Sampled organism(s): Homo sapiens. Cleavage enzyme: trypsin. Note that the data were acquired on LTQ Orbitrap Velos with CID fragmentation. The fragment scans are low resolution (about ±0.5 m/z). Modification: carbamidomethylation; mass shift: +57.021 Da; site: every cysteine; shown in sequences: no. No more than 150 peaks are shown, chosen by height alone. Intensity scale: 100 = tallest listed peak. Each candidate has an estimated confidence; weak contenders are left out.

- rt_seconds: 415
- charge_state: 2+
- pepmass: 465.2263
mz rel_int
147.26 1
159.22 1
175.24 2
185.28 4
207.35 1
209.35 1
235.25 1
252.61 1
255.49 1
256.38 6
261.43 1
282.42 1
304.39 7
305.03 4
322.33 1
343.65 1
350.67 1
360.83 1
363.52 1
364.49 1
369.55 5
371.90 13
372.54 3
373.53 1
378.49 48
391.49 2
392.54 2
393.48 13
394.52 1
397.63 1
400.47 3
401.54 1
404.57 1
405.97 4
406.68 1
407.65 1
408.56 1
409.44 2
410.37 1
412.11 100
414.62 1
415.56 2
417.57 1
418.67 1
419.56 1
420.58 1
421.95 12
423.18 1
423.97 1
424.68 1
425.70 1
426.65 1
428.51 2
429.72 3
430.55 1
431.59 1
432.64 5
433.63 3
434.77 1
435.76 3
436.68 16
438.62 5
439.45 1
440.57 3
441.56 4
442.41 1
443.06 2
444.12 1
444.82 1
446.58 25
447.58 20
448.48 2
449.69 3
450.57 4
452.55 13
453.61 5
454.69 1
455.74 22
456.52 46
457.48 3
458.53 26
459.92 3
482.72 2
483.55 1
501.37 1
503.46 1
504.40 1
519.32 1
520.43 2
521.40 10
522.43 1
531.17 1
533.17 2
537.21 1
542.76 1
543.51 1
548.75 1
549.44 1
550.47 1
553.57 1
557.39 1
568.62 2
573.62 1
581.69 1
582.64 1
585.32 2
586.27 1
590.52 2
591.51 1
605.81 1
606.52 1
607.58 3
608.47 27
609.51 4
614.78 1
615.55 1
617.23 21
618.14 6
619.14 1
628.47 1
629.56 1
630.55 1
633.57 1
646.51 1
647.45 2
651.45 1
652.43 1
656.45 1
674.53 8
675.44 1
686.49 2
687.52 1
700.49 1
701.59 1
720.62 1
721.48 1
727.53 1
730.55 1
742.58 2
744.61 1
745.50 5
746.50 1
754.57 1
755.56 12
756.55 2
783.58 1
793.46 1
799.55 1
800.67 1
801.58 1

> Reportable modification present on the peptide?
Yep: a heavy SILAC label on R8.

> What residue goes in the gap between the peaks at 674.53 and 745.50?
The difference is 70.97, which corresponds to alanine (A), residue mass 71.04.

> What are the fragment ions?
185.28 y1 +R(+10.01) | 256.38 y2 +A | 393.48 y3 +H | 521.40 y4 +Q | 608.47 y5 +S | 755.56 y6 +F | 378.49 y6^2 | 421.95 y7^2 +S | 175.24 b2 +SS | 409.44 b4 +FS | 674.53 b6 +QH | 745.50 b7 +A | 304.39 b3-H2O | 456.52 parent-H2O^2 | 394.52 y3 13C | 522.43 y4 13C | 609.51 y5 13C | 675.44 b6 13C | 746.50 b7 13C | 756.55 y6 13C

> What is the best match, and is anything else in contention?
SSFSQHAR(+10.01) (very high)

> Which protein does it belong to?
Prelamin-A/C (LMNA, P02545), residues 428 to 435.

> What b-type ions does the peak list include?
b2, b4, b6 and b7.

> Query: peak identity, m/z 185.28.
The peak at m/z 185.28 comes from y1, that is, the last residue (R), charge 1+.